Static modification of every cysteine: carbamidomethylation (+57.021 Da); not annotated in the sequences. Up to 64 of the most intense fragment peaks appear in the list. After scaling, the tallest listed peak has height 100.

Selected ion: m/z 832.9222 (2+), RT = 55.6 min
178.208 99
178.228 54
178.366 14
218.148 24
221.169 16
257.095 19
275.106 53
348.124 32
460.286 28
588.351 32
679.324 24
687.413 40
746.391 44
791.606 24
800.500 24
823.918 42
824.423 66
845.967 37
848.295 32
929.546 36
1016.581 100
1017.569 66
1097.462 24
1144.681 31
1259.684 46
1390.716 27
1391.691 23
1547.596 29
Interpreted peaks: 218.148 (y2+ +AK), 460.286 (y3+ +K[+114.0429]), 588.351 (y4+ +Q), 687.413 (y5+ +V), 800.500 (y6+ +L), 929.546 (y7+ +E), 1016.581 (y8+ +S), 1144.681 (y9+ +K), 1259.684 (y10+ +D), 1390.716 (y11+ +M), 746.391 (y12++ +T), 275.106 (b2+ +[+42.0106]-MT), 257.095 (b2-H2O+), 823.918 (parent-H2O++), 824.423 (parent-NH3++), 348.124 (internal-TMD)
Proposed sequence: [+42.0106]-MTMDKSELVQK[+114.0429]AK
Estimated confidence: 0.98
Molecular formula: C69H121N19O24S2 | Calculated monoisotopic mass: 1663.8273 Da | Error: +1.5 ppm | Taxon: Homo sapiens | Precursor neutral mass: 1663.830 Da

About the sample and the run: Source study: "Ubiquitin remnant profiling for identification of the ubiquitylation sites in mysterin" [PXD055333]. The sample comes from Homo sapiens. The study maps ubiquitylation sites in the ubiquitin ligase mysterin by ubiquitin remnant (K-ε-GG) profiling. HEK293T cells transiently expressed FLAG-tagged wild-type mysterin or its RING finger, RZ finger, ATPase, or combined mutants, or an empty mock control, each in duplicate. Experimental condition: strain: HEK293T; material: cells; genotype: mysterin RZ finger mutant (H4509A) overexpression; extract: K-ε-GG ubiquitin remnant peptide enrichment. The sample was digested using trypsin. The mass spectrometer used was Orbitrap Fusion Lumos, with HCD as the fragmentation method.